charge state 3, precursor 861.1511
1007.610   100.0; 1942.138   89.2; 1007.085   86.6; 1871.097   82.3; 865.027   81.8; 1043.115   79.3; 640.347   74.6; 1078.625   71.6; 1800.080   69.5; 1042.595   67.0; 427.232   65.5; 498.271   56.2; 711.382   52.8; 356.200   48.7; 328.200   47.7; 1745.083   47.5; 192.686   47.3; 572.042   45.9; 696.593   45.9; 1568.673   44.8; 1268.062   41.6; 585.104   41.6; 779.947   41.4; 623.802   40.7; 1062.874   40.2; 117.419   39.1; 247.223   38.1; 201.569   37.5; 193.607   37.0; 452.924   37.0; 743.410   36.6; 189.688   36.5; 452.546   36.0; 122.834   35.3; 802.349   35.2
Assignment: AAAAAAAAAAAAAAAGAAGK(+229.16)ETPAAGK(+229.16) 40%
Measured neutral mass: 2580.431 Da
Fragment ions:
| m/z | ion |
|---|---|
| 865.027 | y15²⁺ |
| 1800.080 | y16 |
| 1871.097 | y17 |
| 1942.138 | y18 |
| 1007.085 | y19²⁺ |
| 1042.595 | y20²⁺ |
| 356.200 | b5 |
| 427.232 | b6 |
| 498.271 | b7 |
| 640.347 | b9 |
| 711.382 | b10 |
| 328.200 | y5-NH3²⁺ |

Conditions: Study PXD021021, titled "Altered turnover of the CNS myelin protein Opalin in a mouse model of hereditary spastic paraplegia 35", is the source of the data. Sample organism: Mus musculus. Sample details: material: brain myelin; mixed conditions: wild type and FA2H knockout at 6, 13 and 17 months. The sample was digested using trypsin. Spectrometer: LTQ Orbitrap Velos. These are deconvoluted peaks, so an ion of higher charge, the precursor included, can appear at its 1+ m/z.